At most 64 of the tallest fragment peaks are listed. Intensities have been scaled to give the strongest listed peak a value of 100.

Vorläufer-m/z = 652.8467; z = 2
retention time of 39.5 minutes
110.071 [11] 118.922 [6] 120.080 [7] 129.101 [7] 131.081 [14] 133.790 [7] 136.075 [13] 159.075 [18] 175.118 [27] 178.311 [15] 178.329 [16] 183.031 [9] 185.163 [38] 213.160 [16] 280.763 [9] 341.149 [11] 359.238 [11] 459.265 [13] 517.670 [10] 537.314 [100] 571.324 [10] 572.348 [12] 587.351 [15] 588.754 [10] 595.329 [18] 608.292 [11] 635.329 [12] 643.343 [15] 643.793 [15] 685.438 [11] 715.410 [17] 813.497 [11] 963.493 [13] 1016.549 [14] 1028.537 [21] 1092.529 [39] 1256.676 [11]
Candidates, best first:
  VIEM[Oxidation]TQEVLAR [0.99]
PTMs: oxidation on M4
Monoisotopic mass: 1303.6806 Da
Mass error: -1.3 ppm
Explained intensity: 32%
Cleavages seen: 6 of 10
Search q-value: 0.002
Order not shown by the fragments: V1-I2, M4-T5, E7-V8, L9-A10
Annotated peaks: 175.118 = y1; 185.163 = a2; 213.160 = b2; 359.238 = y3; 587.351 = y5; 715.410 = y6; 963.493 = y8; 1028.537 = y9-CH4SO; 1092.529 = y9

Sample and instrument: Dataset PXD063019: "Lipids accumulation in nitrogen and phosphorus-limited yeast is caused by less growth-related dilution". Species in the dataset: Yarrowia lipolytica and Rhodotorula toruloides. Sample details: strain: IFO0880; material: cells; method: label-free data-dependent acquisition, Orbitrap Fusion Lumos. Protein cleavage by trypsin. The data were collected using HCD fragmentation.